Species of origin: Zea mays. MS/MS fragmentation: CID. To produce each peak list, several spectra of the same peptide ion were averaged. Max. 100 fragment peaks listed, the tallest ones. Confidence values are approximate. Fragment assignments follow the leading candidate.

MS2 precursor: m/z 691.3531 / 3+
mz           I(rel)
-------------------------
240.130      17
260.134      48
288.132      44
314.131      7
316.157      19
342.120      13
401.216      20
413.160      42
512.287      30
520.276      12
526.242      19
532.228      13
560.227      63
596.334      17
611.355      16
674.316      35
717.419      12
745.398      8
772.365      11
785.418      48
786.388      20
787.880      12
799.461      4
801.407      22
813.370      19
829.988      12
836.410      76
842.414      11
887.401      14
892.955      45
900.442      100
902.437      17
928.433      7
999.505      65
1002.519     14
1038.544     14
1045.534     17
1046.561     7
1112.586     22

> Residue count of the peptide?
Length: 18 residues.

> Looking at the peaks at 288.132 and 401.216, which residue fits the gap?
A gap of 113.084 fits leucine or isoleucine (L/I), residue mass 113.084.

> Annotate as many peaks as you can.
512.29 → y4
611.36 → y5
785.42 → y7
900.44 → y8
999.51 → y9
1112.59 → y10
787.88 → y14(2+)
836.41 → y15(2+)
892.96 → y16(2+)
288.13 → b2
401.22 → b3
813.37 → b7
260.13 → a2
342.12 → internal-PDE
413.16 → internal-PDEA
560.23 → internal-PDEAF

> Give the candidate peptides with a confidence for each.
TWLPDEAFLVDSSVTVHR 99%